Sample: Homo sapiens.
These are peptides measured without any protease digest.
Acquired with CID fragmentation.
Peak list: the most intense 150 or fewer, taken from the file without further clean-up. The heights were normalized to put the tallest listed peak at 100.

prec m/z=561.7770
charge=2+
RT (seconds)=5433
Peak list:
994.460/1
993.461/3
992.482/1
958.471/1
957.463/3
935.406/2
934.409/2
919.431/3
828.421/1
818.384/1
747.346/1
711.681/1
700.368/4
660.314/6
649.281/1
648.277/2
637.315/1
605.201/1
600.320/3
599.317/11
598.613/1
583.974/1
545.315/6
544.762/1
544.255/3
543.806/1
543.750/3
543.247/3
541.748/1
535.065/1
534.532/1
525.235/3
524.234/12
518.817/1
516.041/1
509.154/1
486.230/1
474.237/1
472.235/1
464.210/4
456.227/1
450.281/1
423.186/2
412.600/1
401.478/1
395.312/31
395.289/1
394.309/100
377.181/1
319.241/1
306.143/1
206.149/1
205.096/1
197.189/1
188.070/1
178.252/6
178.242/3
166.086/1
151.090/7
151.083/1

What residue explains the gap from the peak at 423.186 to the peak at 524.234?
Difference 101.048, in line with threonine (T) (residue mass 101.048).

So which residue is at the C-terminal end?
F, phenylalanine.

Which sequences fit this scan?
AVWEITGAEF, probability 0.99

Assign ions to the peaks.
y1 (166.086); y4 (423.186); b4 (486.230); y5 (524.234); y5 M+1 (525.235); b5 (599.317); b5 M+1 (600.320); y6 (637.315); b6 (700.368); b8 (828.421); b9 (957.463); b9 M+1 (958.471)
Probably co-isolated: QTLMWSATW, charge 2, m/z 562.26; its peaks: y1 (205.096); y2 (306.143); y3 (377.181); y4 (464.210); b4 (474.237); b5 (660.314); b6 (747.346); b7 (818.384); b8 (919.431)